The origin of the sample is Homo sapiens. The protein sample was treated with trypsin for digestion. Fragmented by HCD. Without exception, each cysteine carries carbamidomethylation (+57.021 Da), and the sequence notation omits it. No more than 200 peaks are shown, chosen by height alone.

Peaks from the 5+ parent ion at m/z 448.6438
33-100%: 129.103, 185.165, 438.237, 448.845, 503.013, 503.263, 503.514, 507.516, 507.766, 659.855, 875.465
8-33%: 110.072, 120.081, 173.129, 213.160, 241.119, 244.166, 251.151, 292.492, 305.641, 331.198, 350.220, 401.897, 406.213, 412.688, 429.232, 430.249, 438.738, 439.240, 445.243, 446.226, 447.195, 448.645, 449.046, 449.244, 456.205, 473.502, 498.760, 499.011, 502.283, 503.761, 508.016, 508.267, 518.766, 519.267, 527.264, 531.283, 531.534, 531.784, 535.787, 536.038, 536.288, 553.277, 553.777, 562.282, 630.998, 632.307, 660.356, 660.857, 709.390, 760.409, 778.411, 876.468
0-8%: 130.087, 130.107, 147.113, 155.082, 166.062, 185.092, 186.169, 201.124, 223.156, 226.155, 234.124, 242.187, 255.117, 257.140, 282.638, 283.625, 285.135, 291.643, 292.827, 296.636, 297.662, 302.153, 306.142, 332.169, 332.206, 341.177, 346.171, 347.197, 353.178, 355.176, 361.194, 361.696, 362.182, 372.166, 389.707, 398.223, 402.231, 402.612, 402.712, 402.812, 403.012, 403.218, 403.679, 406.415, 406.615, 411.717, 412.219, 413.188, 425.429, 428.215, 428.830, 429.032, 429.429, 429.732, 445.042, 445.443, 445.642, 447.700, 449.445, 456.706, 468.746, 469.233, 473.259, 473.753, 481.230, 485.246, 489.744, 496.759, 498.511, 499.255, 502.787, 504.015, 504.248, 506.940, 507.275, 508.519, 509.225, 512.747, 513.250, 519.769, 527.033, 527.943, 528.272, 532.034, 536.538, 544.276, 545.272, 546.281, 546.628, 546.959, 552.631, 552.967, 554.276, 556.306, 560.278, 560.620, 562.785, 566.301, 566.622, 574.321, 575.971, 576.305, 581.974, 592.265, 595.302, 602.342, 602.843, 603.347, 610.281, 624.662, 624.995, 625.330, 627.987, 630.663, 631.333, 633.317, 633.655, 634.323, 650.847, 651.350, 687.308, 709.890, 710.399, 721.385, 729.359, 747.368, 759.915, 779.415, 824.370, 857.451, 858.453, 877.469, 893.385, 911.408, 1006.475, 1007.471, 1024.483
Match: VLHFSHTVDSLKPGFKDSPK, probability 0.99
Mass error: +1.3 ppm | Explained intensity: 58% | Bonds covered: 18 of 19 | Source protein: Serpin B11 (SERPINB11, Q96P15) | Location: 57-76 | Protein's organism: Homo sapiens | Measured neutral mass: 2238.183 Da
Explained peaks: 147.113 y1 +K, 244.166 y2 +P, 331.198 y3 +S, 446.226 y4 +D, 574.321 y5 +K, 778.411 y7 +GF, 389.707 y7++, 875.465 y8 +P, 438.237 y8++, 292.492 y8+++, 502.283 y9++ +K, 602.342 y11++ +SL, 401.897 y11+++, 659.855 y12++ +D, 709.390 y13++ +V, 473.259 y13+++, 552.631 y15+++ +HT, 630.663 y17+++ +FS, 406.213 y18^5 +H, 428.830 y19^5 +L, 213.160 b2 +VL, 350.220 b3 +H, 721.385 b6 +FSH, 361.194 b6++, 411.717 b7++ +T, 518.766 b9++ +VD, 562.282 b10++ +S, 759.915 b14++, 506.940 b14+++, 129.103 y1-H2O, 130.087 y1-NH3, 226.155 y2-H2O, 428.215 y4-H2O, 556.306 y5-H2O, 857.451 y8-H2O, 429.232 y8-H2O++, 650.847 y12-H2O++, 332.206 b3-H2O, 402.712 b7-H2O++, 553.277 b10-H2O++, 185.165 a2, 445.042 p-H2O^5, 445.243 p-NH3^5, 448.645 p^5, 155.082 int PG, 173.129 int TV-CO, 185.092 int SP, 201.124 int TV, 223.156 int LH-CO, 242.187 int LK, 251.151 int LH, 257.140 int HF-CO, 285.135 int HF, 302.153 int PGF, 372.166 int HFS, 430.249 int KPGF, 509.225 int HFSH, 545.272 int PGFKD, 632.307 int PGFKDS, 110.072 immonium H, 120.081 immonium F, 130.107 y1-H2O M+1, 186.169 a2 M+1, 292.827 y8+++ M+1, 361.696 b6++ M+1, 402.231 y11+++ M+1, 406.415 y18^5 M+1, 406.615 y18^5 M+2, 412.219 b7++ M+1, 429.732 y8-H2O++ M+1, 438.738 y8++ M+1, 439.240 y8++ M+2, 445.443 p-NH3^5 M+1, 445.642 p-NH3^5 M+2, 448.845 p^5 M+1, 449.046 p^5 M+2, 449.244 p^5 M+3, 502.787 y9++ M+1, 507.275 b14+++ M+1, 519.267 b9++ M+1, 519.769 b9++ M+2, 552.967 y15+++ M+1, 553.777 b10-H2O++ M+1, 554.276 b10-H2O++ M+2, 562.785 b10++ M+1, 602.843 y11++ M+1, 603.347 y11++ M+2, 630.998 y17+++ M+1, 631.333 y17+++ M+2, 651.350 y12-H2O++ M+1, 660.356 y12++ M+1, 660.857 y12++ M+2, 709.890 y13++ M+1, 710.399 y13++ M+2, 779.415 y7 M+1, 858.453 y8-H2O M+1, 876.468 y8 M+1, 877.469 y8 M+2